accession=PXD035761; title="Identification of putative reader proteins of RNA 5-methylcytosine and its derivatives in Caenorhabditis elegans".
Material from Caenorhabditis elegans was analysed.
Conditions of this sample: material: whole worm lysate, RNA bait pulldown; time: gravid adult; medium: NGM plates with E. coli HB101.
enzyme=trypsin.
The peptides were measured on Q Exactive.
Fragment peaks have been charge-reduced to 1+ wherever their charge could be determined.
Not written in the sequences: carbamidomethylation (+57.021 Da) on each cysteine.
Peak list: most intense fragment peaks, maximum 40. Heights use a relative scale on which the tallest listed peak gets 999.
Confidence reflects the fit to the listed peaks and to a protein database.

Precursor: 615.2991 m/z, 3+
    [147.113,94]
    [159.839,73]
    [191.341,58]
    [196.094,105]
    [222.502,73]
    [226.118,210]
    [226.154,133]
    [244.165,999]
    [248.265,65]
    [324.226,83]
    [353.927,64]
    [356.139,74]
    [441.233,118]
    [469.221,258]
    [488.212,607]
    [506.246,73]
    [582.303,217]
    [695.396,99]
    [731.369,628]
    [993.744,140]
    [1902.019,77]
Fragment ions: 147.113 y1, 226.118 internal PQ, 226.154 y2-18, 244.165 y2, 356.139 b3, 469.221 b4, 488.212 internal PQFD, 582.303 b5, 695.396 b6, 731.369 y6
Putative peptide: MSHLILSGNCPQFDPK, probable
Mods: only the fixed ones
Elemental formula: C80H126N22O24S2
Error: -0.1 ppm
Bonds covered: 7 of 15
Protein: Acetyl-CoA hydrolase (CELE_ZK1320.9, Q09657)
Observed mass: 1842.875 Da